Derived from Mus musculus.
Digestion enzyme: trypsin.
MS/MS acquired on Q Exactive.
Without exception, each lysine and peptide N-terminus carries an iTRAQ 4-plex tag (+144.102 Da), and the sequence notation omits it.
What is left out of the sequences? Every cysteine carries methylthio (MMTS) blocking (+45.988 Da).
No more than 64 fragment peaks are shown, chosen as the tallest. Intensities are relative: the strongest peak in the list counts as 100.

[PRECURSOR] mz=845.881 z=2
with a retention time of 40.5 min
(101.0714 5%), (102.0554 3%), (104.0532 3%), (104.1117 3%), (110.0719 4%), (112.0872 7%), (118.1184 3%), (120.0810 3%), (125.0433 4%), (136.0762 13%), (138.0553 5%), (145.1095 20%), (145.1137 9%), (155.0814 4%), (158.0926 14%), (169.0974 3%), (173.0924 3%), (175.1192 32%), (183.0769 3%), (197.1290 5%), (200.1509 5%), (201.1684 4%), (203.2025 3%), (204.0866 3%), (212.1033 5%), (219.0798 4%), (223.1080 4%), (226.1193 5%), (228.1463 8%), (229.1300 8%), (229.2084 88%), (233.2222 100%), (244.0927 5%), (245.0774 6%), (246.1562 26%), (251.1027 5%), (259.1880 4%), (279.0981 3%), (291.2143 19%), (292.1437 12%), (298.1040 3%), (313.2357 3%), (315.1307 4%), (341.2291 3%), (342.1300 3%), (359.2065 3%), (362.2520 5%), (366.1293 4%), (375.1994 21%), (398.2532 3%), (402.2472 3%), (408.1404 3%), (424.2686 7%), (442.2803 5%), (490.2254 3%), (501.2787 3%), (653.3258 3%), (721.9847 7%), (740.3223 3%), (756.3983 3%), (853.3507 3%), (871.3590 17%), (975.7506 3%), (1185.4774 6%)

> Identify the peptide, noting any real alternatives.
M(+15.99)LTAQDMSYDEAR [99%]

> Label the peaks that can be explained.
101.0714 [Q immonium], 102.0554 [E immonium], 104.0532 [M immonium], 112.0872 [R-NH3 immonium], 136.0762 [Y immonium], 145.1095 [intact tag], 158.0926 [y1-NH3], 175.1192 [y1], 228.1463 [y2-H2O], 229.1300 [y2-NH3], 246.1562 [y2], 292.1437 [b1], 315.1307 [internal-AQD], 341.2291 [b2-CH4SO], 366.1293 [internal-SYD], 375.1994 [y3], 408.1404 [internal-YDE], 442.2803 [b3-CH4SO], 490.2254 [y4], 740.3223 [y6], 756.3983 [b6-CH4SO], 853.3507 [y7-H2O], 871.3590 [y7], 1185.4774 [y10]

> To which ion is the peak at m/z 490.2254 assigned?
Ion y4 is the peak at m/z 490.2254: the last 4 residues (DEAR), charge 1+.

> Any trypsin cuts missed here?
Missed sites: 0.

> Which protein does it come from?
Spectrin beta chain, non-erythrocytic 1 (Sptbn1, Q62261), residues 1295 to 1307.